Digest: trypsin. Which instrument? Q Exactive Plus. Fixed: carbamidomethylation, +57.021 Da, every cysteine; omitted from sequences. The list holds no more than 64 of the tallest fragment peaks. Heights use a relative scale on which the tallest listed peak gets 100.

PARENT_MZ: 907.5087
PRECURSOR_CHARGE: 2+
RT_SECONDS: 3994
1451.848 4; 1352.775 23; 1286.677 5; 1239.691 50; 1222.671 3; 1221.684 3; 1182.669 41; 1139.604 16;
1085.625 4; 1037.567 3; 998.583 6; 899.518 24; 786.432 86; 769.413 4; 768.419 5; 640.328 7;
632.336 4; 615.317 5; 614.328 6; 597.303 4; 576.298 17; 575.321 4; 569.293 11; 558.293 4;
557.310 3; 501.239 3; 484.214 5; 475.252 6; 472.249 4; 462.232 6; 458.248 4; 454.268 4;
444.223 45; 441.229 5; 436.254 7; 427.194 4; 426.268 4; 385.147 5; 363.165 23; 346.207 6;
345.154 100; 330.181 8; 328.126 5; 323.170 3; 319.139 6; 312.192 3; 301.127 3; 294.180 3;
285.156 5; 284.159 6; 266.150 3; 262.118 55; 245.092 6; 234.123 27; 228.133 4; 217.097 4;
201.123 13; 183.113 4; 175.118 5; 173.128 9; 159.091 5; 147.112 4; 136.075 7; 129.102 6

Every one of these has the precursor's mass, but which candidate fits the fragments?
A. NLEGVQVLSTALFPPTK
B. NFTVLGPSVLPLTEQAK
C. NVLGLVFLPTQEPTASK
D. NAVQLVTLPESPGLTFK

NFTVLGPSVLPLTEQAK, labeled B.

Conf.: 99%
Peak assignments:
y1 147.11
y3 346.21
y4 475.25
y5 576.30
y7 786.43
y8 899.52
y9 998.58
y10 1085.63
y11 1182.67
y12 1239.69
y13 1352.78
y14 1451.85
b2 262.12
b3 363.17
b4 462.23
b5 575.32
b6 632.34
y1-H2O 129.10
y2-NH3 201.12
y7-H2O 768.42
y7-NH3 769.41
y12-NH3 1222.67
b2-NH3 245.09
b3-H2O 345.15
b4-H2O 444.22
b5-H2O 557.31
b5-NH3 558.29
b6-H2O 614.33
b6-NH3 615.32
b12-NH3 1221.68
a2 234.12
PSV-H2O internal 266.15
PSV internal 284.16
PLT-H2O internal 294.18
PLT internal 312.19
PLTEQ internal 569.29
PLTEQA internal 640.33